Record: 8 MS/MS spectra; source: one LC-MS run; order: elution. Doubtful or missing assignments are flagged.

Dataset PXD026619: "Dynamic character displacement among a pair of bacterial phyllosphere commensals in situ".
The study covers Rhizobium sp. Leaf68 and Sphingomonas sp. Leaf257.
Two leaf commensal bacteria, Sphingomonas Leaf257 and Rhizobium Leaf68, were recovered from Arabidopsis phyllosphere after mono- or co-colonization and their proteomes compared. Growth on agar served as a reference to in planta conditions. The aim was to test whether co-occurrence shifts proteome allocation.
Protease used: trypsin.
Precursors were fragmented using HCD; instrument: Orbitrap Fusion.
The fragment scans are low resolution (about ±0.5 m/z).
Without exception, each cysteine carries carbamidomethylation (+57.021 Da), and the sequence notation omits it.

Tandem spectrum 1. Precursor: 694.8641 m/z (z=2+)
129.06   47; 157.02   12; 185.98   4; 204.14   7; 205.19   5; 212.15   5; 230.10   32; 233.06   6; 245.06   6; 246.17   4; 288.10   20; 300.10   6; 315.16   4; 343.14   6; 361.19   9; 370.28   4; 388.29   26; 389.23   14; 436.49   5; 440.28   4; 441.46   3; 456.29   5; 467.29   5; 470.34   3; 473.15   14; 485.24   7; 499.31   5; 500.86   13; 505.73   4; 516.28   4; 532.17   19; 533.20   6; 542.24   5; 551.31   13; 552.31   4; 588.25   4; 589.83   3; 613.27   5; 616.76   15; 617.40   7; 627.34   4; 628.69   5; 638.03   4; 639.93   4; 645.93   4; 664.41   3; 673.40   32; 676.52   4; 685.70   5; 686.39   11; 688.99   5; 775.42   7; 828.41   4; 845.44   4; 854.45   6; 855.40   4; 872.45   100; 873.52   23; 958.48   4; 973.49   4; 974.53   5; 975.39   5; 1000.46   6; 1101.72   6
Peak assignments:
- a1, 129.06
- b1, 157.02
- y2, 204.14
- b2, 288.10
- a3, 361.19
- y4-H2O, 370.28
- y4, 388.29
- y10^2, 500.86
- y5, 516.28
- y11^2, 551.31
- y12^2, 616.76
- y6, 617.40
- y8, 775.42
- a8, 845.44
- y9-H2O, 854.45
- y9, 872.45
- a9, 973.49
- y10, 1000.46
- y11, 1101.72
Proposed peptide: [+43.0058]-IMTKPGTTQPSGK (fairly high)
Chemical formula: C58H101N17O20S
Precursor error: +0.5 ppm

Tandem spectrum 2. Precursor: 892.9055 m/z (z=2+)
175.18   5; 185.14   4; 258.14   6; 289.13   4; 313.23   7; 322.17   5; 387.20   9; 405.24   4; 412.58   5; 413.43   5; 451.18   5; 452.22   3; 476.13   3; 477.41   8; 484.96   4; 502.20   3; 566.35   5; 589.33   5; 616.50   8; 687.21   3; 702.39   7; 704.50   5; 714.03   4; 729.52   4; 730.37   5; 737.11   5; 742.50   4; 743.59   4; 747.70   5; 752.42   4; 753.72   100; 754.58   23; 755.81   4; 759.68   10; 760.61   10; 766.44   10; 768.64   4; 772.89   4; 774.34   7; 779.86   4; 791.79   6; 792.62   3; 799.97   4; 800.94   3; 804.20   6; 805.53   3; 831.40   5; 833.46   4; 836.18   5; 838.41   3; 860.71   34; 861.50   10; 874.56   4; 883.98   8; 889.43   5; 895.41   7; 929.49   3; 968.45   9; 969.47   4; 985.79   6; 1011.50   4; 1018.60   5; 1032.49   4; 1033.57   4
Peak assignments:
- y1, 175.18
- b2, 185.14
- b3, 313.23
- y2, 322.17
- y3, 451.18
- y4, 566.35
- b5, 589.33
- b6, 752.42
- y6, 766.44
- b7, 889.43
- y7, 895.41
- b8, 1018.60
- y8, 1032.49
Proposed peptide: LAQFEYHESIDEM[+15.9949]R as its M+1 isotope (high)
Chemical formula: C77H114N20O27S

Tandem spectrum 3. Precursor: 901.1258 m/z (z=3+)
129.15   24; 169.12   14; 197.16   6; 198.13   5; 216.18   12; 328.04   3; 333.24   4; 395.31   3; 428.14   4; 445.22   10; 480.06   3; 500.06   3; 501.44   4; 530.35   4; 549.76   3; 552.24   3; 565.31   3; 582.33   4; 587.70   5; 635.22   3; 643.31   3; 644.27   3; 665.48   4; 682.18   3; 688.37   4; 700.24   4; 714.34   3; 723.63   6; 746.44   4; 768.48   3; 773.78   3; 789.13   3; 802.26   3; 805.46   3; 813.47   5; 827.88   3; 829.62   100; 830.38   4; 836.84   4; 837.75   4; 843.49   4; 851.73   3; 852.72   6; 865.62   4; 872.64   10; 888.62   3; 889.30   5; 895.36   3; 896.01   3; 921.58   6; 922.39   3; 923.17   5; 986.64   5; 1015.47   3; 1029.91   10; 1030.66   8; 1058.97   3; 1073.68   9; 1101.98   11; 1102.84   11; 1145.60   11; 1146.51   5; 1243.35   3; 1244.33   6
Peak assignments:
- y1-H2O, 129.15
- b2, 216.18
- y3, 333.24
- b4-NH3, 395.31
- y8^2, 445.22
- b7, 643.31
- y14^2, 723.63
- y25^3, 829.62
- y17^2, 872.64
- y20^2, 1029.91
- y21^2, 1073.68
- y22^2, 1101.98
- y23^2 or y11-NH3, 1145.60
Proposed peptide: SKPVSGSSEVAQVGIISAN[+0.9840]GDREVGEK (medium)

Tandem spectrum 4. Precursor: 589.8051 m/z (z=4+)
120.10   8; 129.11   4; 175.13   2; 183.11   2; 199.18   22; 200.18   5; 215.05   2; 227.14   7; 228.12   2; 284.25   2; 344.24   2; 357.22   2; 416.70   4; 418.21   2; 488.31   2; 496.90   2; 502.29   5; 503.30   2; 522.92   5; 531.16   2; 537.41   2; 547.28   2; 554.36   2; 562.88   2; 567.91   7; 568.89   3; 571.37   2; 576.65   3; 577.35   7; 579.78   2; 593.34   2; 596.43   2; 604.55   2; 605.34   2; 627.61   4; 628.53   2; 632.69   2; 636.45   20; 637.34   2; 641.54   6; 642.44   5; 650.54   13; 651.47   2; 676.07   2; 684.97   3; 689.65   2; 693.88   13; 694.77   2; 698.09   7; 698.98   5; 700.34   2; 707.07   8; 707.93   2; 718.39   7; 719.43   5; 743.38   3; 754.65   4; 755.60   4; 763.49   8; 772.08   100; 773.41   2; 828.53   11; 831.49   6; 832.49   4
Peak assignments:
- Imm-F, 120.10
- y1-H2O, 129.11
- y5, 502.29
- y5+i, 503.30
- b11^2, 650.54
- y7-H2O, 700.34
- b12^2, 707.07
- y7, 718.39
- b13^2, 763.49
- y8, 831.49
- y8+i, 832.49
Proposed peptide: QVKPHTN[+0.9840]GECFLLLESGAQVK (medium); alternatively Q[+0.9840]VKPHTNGECFLLLESGAQVK (very low)
Too few site-determining ions to place the modification firmly.

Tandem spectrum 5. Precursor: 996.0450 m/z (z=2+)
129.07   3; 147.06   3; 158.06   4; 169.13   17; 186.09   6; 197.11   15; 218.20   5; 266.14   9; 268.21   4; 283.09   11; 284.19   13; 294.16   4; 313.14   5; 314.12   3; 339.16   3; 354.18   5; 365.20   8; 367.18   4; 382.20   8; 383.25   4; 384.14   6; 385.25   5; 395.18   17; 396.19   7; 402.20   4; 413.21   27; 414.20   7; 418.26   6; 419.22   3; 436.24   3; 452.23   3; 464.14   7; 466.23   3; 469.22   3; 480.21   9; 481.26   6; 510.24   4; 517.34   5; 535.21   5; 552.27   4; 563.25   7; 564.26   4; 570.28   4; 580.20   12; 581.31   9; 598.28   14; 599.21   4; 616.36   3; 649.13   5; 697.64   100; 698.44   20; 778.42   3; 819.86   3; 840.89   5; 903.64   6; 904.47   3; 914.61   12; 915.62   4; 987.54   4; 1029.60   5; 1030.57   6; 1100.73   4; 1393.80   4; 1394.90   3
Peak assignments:
- y1-H2O, 129.07
- y1, 147.06
- a2, 158.06
- b2-NH3, 169.13
- b2, 186.09
- y2, 218.20
- b3-NH3, 266.14
- b3, 283.09
- y3-H2O, 313.14
- a4, 354.18
- b4-NH3, 365.20
- b4, 382.20
- y4, 418.26
- b5-NH3, 452.23
- b5, 469.22
- y5, 517.34
- a6, 570.28
- b6-H2O, 580.20
- b6, 598.28
- b6+i, 599.21
- y6, 616.36
- y14^2, 697.64
- y18^2, 903.64
- y9, 914.61
- y9+i, 915.62
- y10, 1029.60
- y11, 1100.73
- y14, 1393.80
- y14+i, 1394.90
Proposed peptide: NAPVSEPPVAN[+0.9840]GLQVVSIAK (fairly high)
Chemical formula: C88H147N23O29
Precursor error: +1.0 ppm

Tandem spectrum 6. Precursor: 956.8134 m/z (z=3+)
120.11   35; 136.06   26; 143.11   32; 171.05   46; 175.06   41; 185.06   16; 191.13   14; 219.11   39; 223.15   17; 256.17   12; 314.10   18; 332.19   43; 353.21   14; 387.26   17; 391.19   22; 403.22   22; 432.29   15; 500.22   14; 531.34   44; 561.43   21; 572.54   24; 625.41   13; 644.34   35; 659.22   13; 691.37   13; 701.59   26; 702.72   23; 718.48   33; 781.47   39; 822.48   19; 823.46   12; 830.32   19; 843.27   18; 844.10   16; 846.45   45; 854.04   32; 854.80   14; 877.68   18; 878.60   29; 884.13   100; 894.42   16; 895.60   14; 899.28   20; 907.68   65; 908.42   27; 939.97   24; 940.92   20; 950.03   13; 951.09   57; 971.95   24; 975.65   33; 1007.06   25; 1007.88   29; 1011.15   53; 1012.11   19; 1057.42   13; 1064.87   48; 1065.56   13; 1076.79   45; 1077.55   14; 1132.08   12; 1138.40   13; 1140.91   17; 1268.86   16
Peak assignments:
- Imm-F, 120.11
- y1, 175.06
- a2, 191.13
- b2, 219.11
- b3, 332.19
- y7^2, 391.19
- b4, 403.22
- y4, 432.29
- b5-NH3, 500.22
- y5, 531.34
- y10^2, 561.43
- y6, 644.34
- y14^2, 718.48
- y7, 781.47
- y24^3, 822.48
- y25^3, 846.45
- y16^2, 854.04
- y26^3, 884.13
- y8, 894.42
- y27^3, 907.68
- y18^2, 939.97
- y19^2, 975.65
- y20^2, 1011.15
- y21^2, 1076.79
- y22^2, 1140.91
- y25^2, 1268.86
Proposed peptide: FALANAQMAAGDRDGAADNLLHIVAADR as its M+1 isotope (high)
Chemical formula: C121H195N39O40S

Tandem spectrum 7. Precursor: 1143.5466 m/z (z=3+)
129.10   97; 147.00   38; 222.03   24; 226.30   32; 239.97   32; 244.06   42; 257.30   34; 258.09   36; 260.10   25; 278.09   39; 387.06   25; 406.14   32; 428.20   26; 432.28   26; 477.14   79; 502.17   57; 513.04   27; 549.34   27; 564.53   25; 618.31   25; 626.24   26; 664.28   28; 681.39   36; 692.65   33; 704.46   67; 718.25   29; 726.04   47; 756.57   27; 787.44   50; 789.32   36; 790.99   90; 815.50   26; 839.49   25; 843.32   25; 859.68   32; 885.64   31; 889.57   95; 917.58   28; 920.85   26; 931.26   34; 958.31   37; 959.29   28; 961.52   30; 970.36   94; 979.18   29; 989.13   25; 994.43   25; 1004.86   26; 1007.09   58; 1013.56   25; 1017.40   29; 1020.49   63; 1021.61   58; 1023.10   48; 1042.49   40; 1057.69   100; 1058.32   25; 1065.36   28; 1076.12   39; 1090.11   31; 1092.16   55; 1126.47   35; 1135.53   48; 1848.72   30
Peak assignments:
- a2 or y1-H2O, 129.10
- y1, 147.00
- b3, 258.09
- y2-H2O, 260.10
- y2, 278.09
- b4-H2O, 387.06
- y4, 406.14
- y5, 477.14
- b5-H2O, 502.17
- y8, 704.46
- y16^2, 790.99
- y10-NH3, 815.50
- y17-H2O^2, 839.49
- y11, 889.57
- y28^3 or b10-H2O, 917.58
- y30^3, 970.36
- y20^2, 1007.09
- y12, 1020.49
- y21^2, 1042.49
- y32^3, 1057.69
- y23^2, 1126.47
- y13, 1135.53
Proposed peptide: GVTFDTGGISIKPAAGMEDMKWDMGGAGAVAGAMK as its M+1 isotope (fairly high)
Chemical formula: C147H235N39O47S4

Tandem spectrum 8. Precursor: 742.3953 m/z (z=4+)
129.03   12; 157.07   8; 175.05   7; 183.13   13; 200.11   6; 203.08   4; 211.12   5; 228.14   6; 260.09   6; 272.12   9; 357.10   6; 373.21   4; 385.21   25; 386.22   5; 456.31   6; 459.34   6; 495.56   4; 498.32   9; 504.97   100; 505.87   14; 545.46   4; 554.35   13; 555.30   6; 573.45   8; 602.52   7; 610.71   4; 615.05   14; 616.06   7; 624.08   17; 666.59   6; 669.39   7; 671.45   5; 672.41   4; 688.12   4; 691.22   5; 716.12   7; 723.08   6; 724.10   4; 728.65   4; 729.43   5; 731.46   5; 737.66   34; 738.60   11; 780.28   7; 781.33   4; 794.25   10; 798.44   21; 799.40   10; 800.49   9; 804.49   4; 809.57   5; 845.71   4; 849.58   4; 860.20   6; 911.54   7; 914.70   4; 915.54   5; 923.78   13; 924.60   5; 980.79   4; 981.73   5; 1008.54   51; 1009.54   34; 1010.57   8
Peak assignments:
- a1, 129.03
- y1, 175.05
- b2, 272.12
- b3, 385.21
- b3+i, 386.22
- b4, 498.32
- y8^2, 504.97
- y4, 554.35
- y4+i, 555.30
- b11-H2O^2, 615.05
- b11^2, 624.08
- y5, 669.39
- b13^2, 737.66
- b14^2, 794.25
- y6, 798.44
- y6+i, 799.40
- y14^2, 804.49
- b17^2, 923.78
- y8, 1008.54
- y8+i, 1009.54
Proposed peptide: [+43.0058]-LDLLKPHGVETINLSDGIPIEDHLER (fairly high)
Chemical formula: C130H212N36O43
Precursor error: +0.4 ppm